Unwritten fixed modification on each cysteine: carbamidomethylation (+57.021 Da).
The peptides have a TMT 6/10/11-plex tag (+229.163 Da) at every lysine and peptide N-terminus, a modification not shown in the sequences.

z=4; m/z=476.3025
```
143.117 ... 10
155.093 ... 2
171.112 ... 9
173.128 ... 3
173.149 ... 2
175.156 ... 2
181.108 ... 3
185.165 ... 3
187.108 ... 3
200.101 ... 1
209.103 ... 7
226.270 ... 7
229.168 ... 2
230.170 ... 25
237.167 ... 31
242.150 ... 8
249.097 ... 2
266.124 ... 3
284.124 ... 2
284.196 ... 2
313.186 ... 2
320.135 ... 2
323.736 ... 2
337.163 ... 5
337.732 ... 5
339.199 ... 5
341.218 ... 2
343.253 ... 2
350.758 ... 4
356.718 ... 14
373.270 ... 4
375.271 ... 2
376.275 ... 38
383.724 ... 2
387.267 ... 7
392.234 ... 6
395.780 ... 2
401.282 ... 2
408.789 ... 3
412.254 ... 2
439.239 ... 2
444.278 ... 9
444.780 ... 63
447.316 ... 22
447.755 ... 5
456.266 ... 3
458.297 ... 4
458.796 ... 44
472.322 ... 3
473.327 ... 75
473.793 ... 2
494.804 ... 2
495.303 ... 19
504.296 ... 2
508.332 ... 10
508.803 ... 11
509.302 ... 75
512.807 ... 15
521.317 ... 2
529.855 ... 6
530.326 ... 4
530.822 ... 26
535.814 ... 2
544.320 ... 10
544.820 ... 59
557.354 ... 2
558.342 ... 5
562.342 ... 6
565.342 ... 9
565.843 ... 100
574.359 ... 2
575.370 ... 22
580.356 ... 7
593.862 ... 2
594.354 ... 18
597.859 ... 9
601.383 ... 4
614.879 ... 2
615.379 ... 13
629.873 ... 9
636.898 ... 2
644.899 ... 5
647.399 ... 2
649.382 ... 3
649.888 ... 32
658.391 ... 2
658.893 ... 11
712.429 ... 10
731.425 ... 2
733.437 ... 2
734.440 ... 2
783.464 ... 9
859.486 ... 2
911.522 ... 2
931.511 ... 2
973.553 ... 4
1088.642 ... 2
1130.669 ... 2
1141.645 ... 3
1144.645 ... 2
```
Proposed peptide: LKTDVDVSLPK (firm, 99%)
Mods: only the fixed ones | Molecular formula: C78[13C]12H155N16[15N]3O24 | Precursor error: +0.2 ppm | Bond coverage: 10 of 10 | Protein match: Neuroblast differentiation-associated protein AHNAK (AHNAK, Q09666) | Neutral mass: 1901.181 Da | Order not shown by the fragments: none
Fragment annotation: 376.28: y1, 473.33: y2, 237.17: y2++, 343.25: b1, 350.76: b2++, 401.28: b3++, 458.80: b4++, 508.33: b5++, 1130.67: b6, 565.84: b6++, 615.38: b7++, 658.89: b8++, 649.89: b8-H2O++, 230.17: intact tag

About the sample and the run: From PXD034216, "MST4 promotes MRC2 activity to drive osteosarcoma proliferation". Biological source: Homo sapiens. Recorded for this sample: strain: SaOS-2; material: osteosarcoma cells; tmt mix: MST4 overexpression and empty vector control, three replicates each. enzyme=trypsin. Mass spectrometer: Orbitrap Fusion. Fragmentation method: HCD.